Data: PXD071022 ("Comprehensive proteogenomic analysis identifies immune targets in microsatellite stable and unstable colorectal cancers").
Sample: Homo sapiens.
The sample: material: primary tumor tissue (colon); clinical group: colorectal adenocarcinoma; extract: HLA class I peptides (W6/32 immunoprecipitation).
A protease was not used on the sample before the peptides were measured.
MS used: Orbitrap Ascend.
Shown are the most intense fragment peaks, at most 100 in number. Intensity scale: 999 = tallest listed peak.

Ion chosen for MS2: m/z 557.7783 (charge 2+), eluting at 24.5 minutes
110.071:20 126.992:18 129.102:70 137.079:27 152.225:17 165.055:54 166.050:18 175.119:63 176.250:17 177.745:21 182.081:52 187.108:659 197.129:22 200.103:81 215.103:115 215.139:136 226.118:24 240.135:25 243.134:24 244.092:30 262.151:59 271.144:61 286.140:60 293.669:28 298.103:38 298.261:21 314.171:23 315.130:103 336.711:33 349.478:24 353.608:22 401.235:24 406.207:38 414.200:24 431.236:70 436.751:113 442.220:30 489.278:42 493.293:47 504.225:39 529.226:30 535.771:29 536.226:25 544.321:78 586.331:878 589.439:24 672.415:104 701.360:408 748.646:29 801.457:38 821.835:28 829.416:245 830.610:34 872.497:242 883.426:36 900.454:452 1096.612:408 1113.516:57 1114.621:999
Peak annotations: {"y1": 175.119, "y2": 262.151, "y4": 489.278, "y5": 586.331, "y5++": 293.669, "y6": 701.360, "y7": 829.416, "y8": 900.454, "b2": 215.103, "b3": 286.140, "b4": 414.200, "b5": 529.226, "y7-H2O++": 406.207, "y8-NH3": 883.426, "y8-NH3++": 442.220, "a2": 187.108, "int. AQ": 200.103, "int. PQ": 226.118, "int. QD": 244.092, "int. AQD": 315.130}
Peptide: DVAQDPQVSR (0.99)
Chemical formula: C45H75N15O18
Explained intensity: 52%
Bonds covered: 7 of 9
From protein: Folliculin-interacting protein 2 (FNIP2, Q9P278)
Residues: 756-765
Neutral mass: 1113.542 Da
Order not fixed by the main ion series: D1-V2, Q7-V8
Another precursor seems to contribute: EIAEKIQQR (2+, m/z 557.82): b2 243.134, b3 314.171, y3 431.236, y4 544.321, y5 672.415, y6 801.457, y7 872.497